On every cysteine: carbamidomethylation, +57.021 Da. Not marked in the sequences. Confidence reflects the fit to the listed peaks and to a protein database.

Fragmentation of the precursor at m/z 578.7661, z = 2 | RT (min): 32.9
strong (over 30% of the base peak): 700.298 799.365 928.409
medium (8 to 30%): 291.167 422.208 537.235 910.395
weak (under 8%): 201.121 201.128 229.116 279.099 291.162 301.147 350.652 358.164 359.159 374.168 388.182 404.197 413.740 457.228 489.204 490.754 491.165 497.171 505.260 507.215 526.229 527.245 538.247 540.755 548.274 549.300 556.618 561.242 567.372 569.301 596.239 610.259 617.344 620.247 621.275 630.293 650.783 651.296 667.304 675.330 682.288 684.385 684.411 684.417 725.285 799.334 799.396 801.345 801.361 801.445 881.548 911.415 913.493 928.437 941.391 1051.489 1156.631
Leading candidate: DIEVYDMSGK (confidence 0.99)
Modifications: none
Formula: C49H77N11O19S
Precursor mass error: +5.1 ppm
Cleavages seen: 6 of 9
Measured neutral mass: 1155.518 Da
Cleavage: one end was not made by the enzyme
Order not shown by the fragments: D1-I2, S8-K10
What each peak is: y(3)+ at 291.167; y(4)+ at 422.208; y(5)+ at 537.235; y(6)+ at 700.298; y(6)++ at 350.652; y(7)+ at 799.365; y(8)+ at 928.409; b(2)+ at 229.116; b(3)+ at 358.164; b(4)+ at 457.228; y(4)-H2O+ at 404.197; y(6)-H2O+ at 682.288; y(8)-H2O+ at 910.395; a(2)+ at 201.121; int(YD) at 279.099; int(YDMS) at 497.171

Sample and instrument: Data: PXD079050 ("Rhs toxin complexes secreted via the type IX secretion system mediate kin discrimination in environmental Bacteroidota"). Taxon: Chryseobacterium nematophagum. Recorded for this sample: material: culture supernatant (secreted proteins); genotype: wild type; time: overnight culture; extract: TCA precipitation. Digestion was done with trypsin. The instrument in this experiment was timsTOF HT.